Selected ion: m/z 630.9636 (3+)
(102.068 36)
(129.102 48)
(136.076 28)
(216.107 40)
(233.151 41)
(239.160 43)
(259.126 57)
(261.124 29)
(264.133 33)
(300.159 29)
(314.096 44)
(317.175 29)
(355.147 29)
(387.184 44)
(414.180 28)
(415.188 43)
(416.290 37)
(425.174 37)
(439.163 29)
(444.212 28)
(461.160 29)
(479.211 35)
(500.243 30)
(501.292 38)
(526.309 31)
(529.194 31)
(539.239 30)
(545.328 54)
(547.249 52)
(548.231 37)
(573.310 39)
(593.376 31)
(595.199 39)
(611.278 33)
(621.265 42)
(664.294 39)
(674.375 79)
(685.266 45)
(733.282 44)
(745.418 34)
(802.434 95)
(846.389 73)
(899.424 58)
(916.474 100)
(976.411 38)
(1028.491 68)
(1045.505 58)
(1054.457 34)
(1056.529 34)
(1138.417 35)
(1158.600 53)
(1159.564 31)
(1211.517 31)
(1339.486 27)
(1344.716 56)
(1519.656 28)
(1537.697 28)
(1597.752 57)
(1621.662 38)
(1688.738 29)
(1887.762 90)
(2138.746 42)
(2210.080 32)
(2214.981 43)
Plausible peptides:
  DSESQWLENGAEEGIVK | 99%
Mods: none | Elemental formula: C80H123N21O32 | Calculated mass: 1889.8643 Da | Precursor mass error: +2.5 ppm | Matched intensity: 33% | Backbone bonds with an ion: 9 of 16 | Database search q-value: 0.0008 | Neutral mass: 1889.869 Da | Order not fixed by the main ion series: D1-Q5, G14-K17
Peak labels:
(102.068 36) = ?
(129.102 48) = y1-H2O
(136.076 28) = ?
(216.107 40) = ?
(233.151 41) = ?
(239.160 43) = ?
(259.126 57) = ?
(261.124 29) = ?
(264.133 33) = ?
(300.159 29) = int(EGI)
(314.096 44) = b3-H2O
(317.175 29) = ?
(355.147 29) = ?
(387.184 44) = ?
(414.180 28) = ?
(415.188 43) = ?
(416.290 37) = y4
(425.174 37) = ?
(439.163 29) = ?
(444.212 28) = ?
(461.160 29) = ?
(479.211 35) = ?
(500.243 30) = ?
(501.292 38) = ?
(526.309 31) = ?
(529.194 31) = b5-H2O
(539.239 30) = ?
(545.328 54) = y5
(547.249 52) = ?
(548.231 37) = ?
(573.310 39) = ?
(593.376 31) = ?
(595.199 39) = ?
(611.278 33) = ?
(621.265 42) = ?
(664.294 39) = ?
(674.375 79) = y6
(685.266 45) = ?
(733.282 44) = b6
(745.418 34) = y7
(802.434 95) = y8
(846.389 73) = b7
(899.424 58) = ?
(916.474 100) = y9
(976.411 38) = ?
(1028.491 68) = y10-NH3
(1045.505 58) = y10
(1054.457 34) = ?
(1056.529 34) = ?
(1138.417 35) = ?
(1158.600 53) = y11
(1159.564 31) = ?
(1211.517 31) = ?
(1339.486 27) = ?
(1344.716 56) = y12
(1519.656 28) = ?
(1537.697 28) = ?
(1597.752 57) = ?
(1621.662 38) = ?
(1688.738 29) = ?
(1887.762 90) = ?
(2138.746 42) = ?
(2210.080 32) = ?
(2214.981 43) = ?

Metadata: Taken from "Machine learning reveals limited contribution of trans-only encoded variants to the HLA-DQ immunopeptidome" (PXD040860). The sample under study is from Homo sapiens. The sample: run type: fraction series; strain: IHW09061; material: HLA-homozygous B lymphoblastoid cells; medium: RPMI with 15% fetal bovine serum and sodium pyruvate; extract: HLA-DQ-bound peptides (SPVL3 antibody affinity eluate); fraction: RP-HPLC fraction 21. Prep note: protease digestion skipped. The instrument was TripleTOF 5600.